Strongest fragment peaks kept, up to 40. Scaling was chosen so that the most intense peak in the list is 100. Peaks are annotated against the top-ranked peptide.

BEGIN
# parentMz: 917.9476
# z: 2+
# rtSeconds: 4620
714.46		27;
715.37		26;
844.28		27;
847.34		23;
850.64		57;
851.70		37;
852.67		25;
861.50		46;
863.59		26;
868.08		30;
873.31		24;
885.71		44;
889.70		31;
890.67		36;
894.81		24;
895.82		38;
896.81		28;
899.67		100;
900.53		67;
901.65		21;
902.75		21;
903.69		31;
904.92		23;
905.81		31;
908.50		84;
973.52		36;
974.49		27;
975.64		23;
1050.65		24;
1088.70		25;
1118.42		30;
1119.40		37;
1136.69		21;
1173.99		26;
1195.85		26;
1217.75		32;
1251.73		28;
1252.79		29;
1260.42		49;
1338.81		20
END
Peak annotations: y7 (861.50); y9 +NL (1088.70); y10 +E (1217.75); precursor-H2O++ (908.50)
Peptide call: FGNWLENLNDWAISR - strong, 90%
Monoisotopic mass: 1833.8798 Da
Precursor mass error: +0.4 ppm
Intensity explained: 14%
Protein: Isoleucine--tRNA ligase (ileS, Q182V2)
Protein positions: 434-448
Precursor neutral mass: 1833.881 Da
Residues whose order the peaks leave open: F1-L5, N7-L8, N9-R15

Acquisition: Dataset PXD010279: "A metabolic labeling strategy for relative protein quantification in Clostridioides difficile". Source species: Clostridioides difficile 630. The sample: strain: 630Δerm; material: cells; extract: cytosolic protein fraction; medium: brain heart infusion (BHI) complex medium; time: late exponential phase; internal standard: 15N-labelled cells grown on 15N-CDCM. The digest was prepared with trypsin. Spectra were recorded on LTQ Orbitrap Velos using CID fragmentation. Expect fragment mass errors of up to 0.5 m/z.